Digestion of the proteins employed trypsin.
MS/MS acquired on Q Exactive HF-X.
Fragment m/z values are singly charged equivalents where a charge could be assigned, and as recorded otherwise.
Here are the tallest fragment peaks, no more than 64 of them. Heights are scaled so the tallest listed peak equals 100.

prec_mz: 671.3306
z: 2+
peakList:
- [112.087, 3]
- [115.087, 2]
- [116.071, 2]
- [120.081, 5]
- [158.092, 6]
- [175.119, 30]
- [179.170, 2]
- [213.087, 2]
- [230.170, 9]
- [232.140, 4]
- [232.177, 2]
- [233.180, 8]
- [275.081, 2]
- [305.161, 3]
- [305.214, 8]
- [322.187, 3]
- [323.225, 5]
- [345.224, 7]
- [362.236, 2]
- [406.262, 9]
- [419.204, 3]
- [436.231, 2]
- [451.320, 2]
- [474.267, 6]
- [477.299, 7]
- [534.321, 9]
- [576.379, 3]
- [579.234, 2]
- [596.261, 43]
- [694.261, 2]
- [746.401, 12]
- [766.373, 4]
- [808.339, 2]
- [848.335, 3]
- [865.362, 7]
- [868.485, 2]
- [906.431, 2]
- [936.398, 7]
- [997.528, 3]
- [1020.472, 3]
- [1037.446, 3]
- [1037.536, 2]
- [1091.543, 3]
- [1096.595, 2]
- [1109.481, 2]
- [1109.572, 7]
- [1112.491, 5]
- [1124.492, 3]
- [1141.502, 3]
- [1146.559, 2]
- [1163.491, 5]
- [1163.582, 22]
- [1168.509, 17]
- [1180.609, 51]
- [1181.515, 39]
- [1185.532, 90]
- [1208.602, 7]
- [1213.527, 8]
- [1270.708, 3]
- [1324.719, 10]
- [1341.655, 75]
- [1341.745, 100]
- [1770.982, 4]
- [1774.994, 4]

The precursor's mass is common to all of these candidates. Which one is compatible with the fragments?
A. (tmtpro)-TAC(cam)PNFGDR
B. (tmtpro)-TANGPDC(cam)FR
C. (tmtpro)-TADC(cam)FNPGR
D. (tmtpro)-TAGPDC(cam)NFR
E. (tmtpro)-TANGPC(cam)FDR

The peptide is (tmtpro)-TAGPDC(cam)NFR (D).

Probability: 99%
What each peak is: Imm-R-NH3 (112.087), Imm-F (120.081), y1-NH3 (158.092), y1 (175.119), y2-NH3 (305.161), tag ion (305.214), y2 (322.187), b1 (406.262), y3-NH3 (419.204), y3 (436.231), b2 (477.299), b3 (534.321), y4-NH3 (579.234), y4 (596.261), y5-NH3 (694.261), b5 (746.401), y6 (808.339), y7-NH3 (848.335), y7 (865.362), b6 (906.431), y8 (936.398), b7 (1020.472), precursor (1341.655)